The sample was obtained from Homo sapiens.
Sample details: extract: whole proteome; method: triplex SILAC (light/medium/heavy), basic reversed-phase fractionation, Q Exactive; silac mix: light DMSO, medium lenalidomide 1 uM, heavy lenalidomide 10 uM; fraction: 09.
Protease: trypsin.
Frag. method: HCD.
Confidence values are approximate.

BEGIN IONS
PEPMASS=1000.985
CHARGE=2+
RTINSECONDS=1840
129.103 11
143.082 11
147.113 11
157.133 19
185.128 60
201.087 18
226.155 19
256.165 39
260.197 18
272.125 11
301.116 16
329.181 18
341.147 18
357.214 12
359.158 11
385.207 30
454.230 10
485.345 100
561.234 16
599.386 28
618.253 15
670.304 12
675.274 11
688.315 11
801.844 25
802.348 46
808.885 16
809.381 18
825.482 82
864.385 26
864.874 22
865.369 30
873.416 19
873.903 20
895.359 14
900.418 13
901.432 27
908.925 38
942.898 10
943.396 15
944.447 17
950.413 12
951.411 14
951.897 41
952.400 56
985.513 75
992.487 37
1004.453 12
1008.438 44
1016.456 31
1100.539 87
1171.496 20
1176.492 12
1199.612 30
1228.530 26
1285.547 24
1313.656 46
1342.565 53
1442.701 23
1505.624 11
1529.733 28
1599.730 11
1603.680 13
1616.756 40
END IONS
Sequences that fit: {"IAAESSENVDC(+57.02)PENPKIK": "firm"}
Molecular formula: C83H137N23O32S
Calculated mass: 1999.9521 Da
Explained intensity: 65%
Cleavages seen: 15 of 17
Protein match: Leucine-rich repeat flightless-interacting protein 1 (LRRFIP1, Q32MZ4)
Location: 634-651
Protein's organism: Homo sapiens
Interpreted peaks: 129.10 -> y1-H2O | 143.08 -> int(AA) | 147.11 -> y1 | 157.13 -> a2 | 185.13 -> b2 | 201.09 -> int(AE) | 226.16 -> int(PK) | 256.17 -> b3 | 260.20 -> y2 | 272.13 -> int(AAE) | 341.15 -> int(PEN) | 357.21 -> a4 | 359.16 -> int(AAES) | 385.21 -> b4 | 454.23 -> b5-H2O | 485.35 -> y4 | 599.39 -> y5 | 670.30 -> b7-H2O | 688.32 -> b7 | 802.35 -> b8 | 808.89 -> y14^2 | 809.38 -> y14^2+i | 825.48 -> y7 | 873.42 -> y15^2 | 900.42 -> y16-NH3^2 | 901.43 -> b9 | 908.93 -> y16^2 | 944.45 -> y17^2 | 985.51 -> y8 | 1016.46 -> b10 | 1100.54 -> y9 | 1176.49 -> b11 | 1199.61 -> y10 | 1313.66 -> y11 | 1442.70 -> y12 | 1529.73 -> y13 | 1599.73 -> y14-NH3 | 1616.76 -> y14